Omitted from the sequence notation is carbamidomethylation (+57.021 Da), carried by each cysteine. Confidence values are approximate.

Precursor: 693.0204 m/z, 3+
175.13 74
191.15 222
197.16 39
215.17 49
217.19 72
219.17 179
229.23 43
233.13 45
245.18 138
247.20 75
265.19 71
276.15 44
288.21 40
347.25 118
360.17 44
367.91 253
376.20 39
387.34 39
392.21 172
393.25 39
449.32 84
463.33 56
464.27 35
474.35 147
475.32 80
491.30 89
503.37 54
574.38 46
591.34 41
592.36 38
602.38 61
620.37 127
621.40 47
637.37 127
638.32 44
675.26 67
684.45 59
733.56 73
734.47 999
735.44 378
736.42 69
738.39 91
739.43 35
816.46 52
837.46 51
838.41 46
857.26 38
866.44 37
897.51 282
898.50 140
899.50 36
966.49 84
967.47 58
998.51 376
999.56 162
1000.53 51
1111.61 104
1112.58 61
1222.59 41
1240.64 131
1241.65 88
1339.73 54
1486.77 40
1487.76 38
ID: AFQPFFVELTM[Dioxidation]PYSVIR [probable]
Elemental formula: C99H145N21O26S; Calculated monoisotopic mass: 2076.0390 Da; Mass error: +0.2 ppm; Backbone bonds with an ion: 14 of 16; Measured neutral mass: 2076.039 Da
What each peak is:
ion	m/z
y1	175.13
y2	288.21
y3	387.34
y4	474.35
y5	637.37
y6	734.47
y6++	367.91
y7	897.51
y7++	449.32
y8	998.51
y9	1111.61
y10	1240.64
y11	1339.73
y12	1486.77
y14++	866.44
b2	219.17
b3	347.25
b5	591.34
b6	738.39
b7	837.46
b8	966.49
y5-NH3	620.37
b5-NH3	574.38
a2	191.15
y5-NH3 M+1	621.40
y5 M+1	638.32
y6 M+1	735.44
b6 M+1	739.43
y7 M+1	898.50
b8 M+1	967.47
y8 M+1	999.56
y9 M+1	1112.58
y10 M+1	1241.65
y12 M+1	1487.76

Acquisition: The sample: material: plasma extracellular vesicles. The protease here was trypsin. MS instrument: Orbitrap Fusion Lumos | fragmentation: HCD. Fragment tolerance: 0.5 m/z.